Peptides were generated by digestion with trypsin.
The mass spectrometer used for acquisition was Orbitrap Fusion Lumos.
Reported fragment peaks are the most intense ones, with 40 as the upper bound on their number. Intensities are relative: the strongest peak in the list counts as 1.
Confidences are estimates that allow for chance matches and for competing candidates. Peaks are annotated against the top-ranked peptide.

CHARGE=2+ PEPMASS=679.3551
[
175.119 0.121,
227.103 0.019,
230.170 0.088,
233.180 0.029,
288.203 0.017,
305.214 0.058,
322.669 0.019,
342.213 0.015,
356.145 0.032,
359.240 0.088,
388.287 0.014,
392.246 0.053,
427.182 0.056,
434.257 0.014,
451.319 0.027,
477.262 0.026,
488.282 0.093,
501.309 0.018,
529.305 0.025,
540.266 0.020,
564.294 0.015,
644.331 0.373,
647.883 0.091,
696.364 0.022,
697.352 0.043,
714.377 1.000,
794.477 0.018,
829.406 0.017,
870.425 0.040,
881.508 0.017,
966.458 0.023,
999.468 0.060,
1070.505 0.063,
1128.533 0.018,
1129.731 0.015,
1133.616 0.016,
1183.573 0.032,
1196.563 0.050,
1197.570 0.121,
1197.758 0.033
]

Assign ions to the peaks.
175.119 y1, 227.103 int PE, 288.203 y2, 305.214 whole tag, 342.213 y3-NH3, 356.145 int PEE, 359.240 y3, 392.246 b1, 427.182 int PEEA, 488.282 y4, 501.309 a2, 529.305 b2, 540.266 int PEEAI, 644.331 b3, 696.364 y6-H2O, 697.352 y6-NH3, 714.377 y6, 829.406 y7, 870.425 b5, 966.458 y8, 999.468 b6, 1070.505 b7

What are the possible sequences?
* (+304.21)-SHDPEEAIR | high, 99%

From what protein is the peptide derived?
Sister chromatid cohesion protein PDS5 homolog A (Pds5a, Q6A026), residues 368 to 376; it is shared, with other genes numbering 1.

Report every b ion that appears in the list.
b1, b2, b3, b5, b6 and b7.

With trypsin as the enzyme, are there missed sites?
No missed sites.

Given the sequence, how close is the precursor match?
Theory gives m/z 679.3552; the error is then -0.1 ppm.